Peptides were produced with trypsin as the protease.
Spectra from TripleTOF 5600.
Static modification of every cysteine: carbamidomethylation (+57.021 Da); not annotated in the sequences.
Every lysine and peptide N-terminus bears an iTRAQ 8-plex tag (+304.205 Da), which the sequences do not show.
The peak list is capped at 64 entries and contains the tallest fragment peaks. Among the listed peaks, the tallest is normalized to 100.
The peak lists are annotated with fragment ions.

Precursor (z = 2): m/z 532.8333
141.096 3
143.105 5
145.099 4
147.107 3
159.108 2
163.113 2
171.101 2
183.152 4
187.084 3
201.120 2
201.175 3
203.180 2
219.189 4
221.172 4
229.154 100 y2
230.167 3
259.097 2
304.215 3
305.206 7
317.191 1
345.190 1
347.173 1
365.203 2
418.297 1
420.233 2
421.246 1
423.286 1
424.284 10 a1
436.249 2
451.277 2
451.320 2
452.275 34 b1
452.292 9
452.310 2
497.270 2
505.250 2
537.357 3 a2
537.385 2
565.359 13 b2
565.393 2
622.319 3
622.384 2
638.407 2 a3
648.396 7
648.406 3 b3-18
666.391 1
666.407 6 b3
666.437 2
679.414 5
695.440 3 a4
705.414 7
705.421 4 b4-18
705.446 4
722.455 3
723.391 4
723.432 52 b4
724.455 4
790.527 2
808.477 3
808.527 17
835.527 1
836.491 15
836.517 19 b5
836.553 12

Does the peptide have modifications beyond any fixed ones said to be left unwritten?
None to report.

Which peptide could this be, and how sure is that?
1) FLTGLPI | 95%

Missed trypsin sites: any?
None were missed.

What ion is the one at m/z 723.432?
Ion: b4. m/z: 723.432. Corresponds to the first 4 residues (FLTG), charge 1+.

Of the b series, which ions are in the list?
b1, b2, b3, b4 and b5.